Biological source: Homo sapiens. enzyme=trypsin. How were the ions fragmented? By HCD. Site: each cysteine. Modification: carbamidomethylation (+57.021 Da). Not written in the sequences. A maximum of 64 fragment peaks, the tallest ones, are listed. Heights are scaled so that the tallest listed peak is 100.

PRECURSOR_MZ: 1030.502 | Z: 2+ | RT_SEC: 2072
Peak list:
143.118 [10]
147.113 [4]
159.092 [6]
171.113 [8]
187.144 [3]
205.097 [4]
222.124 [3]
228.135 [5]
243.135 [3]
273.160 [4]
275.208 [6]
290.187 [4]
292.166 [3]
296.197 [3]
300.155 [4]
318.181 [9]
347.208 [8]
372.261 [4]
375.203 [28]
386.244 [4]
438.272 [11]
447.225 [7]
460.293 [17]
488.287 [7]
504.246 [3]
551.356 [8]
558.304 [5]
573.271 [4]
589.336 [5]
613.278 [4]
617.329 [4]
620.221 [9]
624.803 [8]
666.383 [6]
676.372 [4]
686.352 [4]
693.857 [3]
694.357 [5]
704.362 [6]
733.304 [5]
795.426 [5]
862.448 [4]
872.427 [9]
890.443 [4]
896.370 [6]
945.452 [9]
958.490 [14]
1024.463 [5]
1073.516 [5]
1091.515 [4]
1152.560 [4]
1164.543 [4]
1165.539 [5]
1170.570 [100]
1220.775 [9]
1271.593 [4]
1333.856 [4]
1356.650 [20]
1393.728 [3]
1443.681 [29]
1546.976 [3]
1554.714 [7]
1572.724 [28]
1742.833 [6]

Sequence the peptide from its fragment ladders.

Precursor record: m/z 1030.502 | charge 2+ | neutral mass 2058.989 Da.

Here is the y series, read from the C-terminus and starting from water plus a proton (19.018):
y1 147.113: +128.095 = K
y2 275.208: +128.095 = K
y3 438.272: +163.064 = Y
y4 551.356: +113.084 = L/I
y5 666.383: +115.027 = D
y6 795.426: +129.043 = E
y7 958.490: +163.064 = Y
y8 1073.516: +115.026 = D
y9 1170.570: +97.054 = P
y10 1356.650: +186.080 = W
y11 1443.681: +87.031 = S
y12 1572.724: +129.043 = E
y14 1742.833: +170.109 = a gap, perhaps A + V, or G + L/I
Delta mass, final y ion to intact peptide (MH+): 317.16 = a stretch of undetermined residues

b ladder, starting at 1.007 for a proton, read from the N-terminus:
b2 171.113: +170.106 = a gap, perhaps A + V, or G + L/I
b3 318.181: +147.068 = F
b4 375.203: +57.022 = G
b5 488.287: +113.084 = L/I
b6 617.329: +129.042 = E
b7 704.362: +87.033 = S
b8 890.443: +186.081 = W

Putting the steps together: <gap 170.106>FGLESWPDYEDLYKK. This is not a full sequence. Each L may be isoleucine.

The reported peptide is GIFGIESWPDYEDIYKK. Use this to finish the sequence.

Gap 170.106 -> GI (170.106)
The whole peptide comes to 2058.994 Da, against 2058.989 measured.

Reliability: very strong
Fragment matches:
1170.570: y9
1443.681: y11
375.203: b4
1572.724: y12
1356.650: y10
460.293: a5
958.490: y7
438.272: y3
143.118: a2
872.427: b8-18
318.181: b3
620.221: int PDYED
945.452: y15^2
551.356: y4
347.208: a4
171.113: b2
488.287: b5
447.225: int FGIE
1554.714: y12-18
704.362: b7
275.208: y2
1742.833: y14
666.383: y5
159.092: imm. W
733.304: int PDYEDI
589.336: a6
1073.516: y8
795.426: y6
617.329: b6
300.155: int GIE
147.113: y1
890.443: b8
205.097: int FG
1152.560: y9-18
686.352: b7-18
676.372: a7
290.187: a3
862.448: a8
292.166: int YK
243.135: int IE